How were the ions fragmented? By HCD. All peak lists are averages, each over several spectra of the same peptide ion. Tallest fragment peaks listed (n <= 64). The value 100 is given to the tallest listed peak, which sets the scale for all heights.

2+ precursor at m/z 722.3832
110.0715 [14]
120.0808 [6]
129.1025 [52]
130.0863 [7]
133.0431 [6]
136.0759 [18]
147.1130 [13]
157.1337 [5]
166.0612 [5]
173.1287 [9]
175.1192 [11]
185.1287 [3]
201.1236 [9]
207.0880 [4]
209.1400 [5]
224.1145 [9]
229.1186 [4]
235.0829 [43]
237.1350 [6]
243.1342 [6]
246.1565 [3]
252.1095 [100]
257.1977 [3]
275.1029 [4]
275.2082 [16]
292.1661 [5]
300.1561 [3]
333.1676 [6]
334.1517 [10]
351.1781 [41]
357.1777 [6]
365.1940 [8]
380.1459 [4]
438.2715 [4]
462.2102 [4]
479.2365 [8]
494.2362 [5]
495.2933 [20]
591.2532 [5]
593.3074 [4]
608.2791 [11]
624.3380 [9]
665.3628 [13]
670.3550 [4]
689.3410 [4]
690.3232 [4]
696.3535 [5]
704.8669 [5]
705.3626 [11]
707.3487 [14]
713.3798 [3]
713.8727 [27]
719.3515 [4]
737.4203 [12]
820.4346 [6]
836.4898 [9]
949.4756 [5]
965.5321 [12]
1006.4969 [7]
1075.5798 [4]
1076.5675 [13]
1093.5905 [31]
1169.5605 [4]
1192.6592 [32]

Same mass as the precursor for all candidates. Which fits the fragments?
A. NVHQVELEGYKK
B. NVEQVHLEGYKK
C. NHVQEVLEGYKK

C, sequence NHVQEVLEGYKK.

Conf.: almost certain
Ions assigned: 252.1095 is b2, 129.1025 is y1-H2O, 235.0829 is b2-NH3, 351.1781 is b3, 1192.6592 is y10, 1093.5905 is y9, 713.8727 is precursor-NH3++, 495.2933 is y4, 136.0759 is Y immonium, 275.2082 is y2, 110.0715 is H immonium, 707.3487 is b6, 147.1130 is y1, 665.3628 is y11++, 1076.5675 is y9-NH3, 737.4203 is y6, 965.5321 is y8, 608.2791 is b5, 334.1517 is b3-NH3, 201.1236 is EV-CO internal, 836.4898 is y7, 224.1145 is a2, 624.3380 is y5, 365.1940 is HVQ internal, 479.2365 is b4, 130.0863 is y1-NH3, 1006.4969 is b9, 243.1342 is LE internal, 357.1777 is VQE internal, 333.1676 is b3-H2O, 820.4346 is b7, 237.1350 is HV internal, 292.1661 is YK internal, 949.4756 is b8, 209.1400 is HV-CO internal, 494.2362 is HVQE internal, 591.2532 is b5-NH3, 689.3410 is b6-H2O, 1075.5798 is y9-H2O, 690.3232 is b6-NH3, 1169.5605 is b10, 229.1186 is EV internal, 438.2715 is y3, 462.2102 is b4-NH3, 257.1977 is y2-H2O, 300.1561 is LEG internal, 713.3798 is precursor-H2O++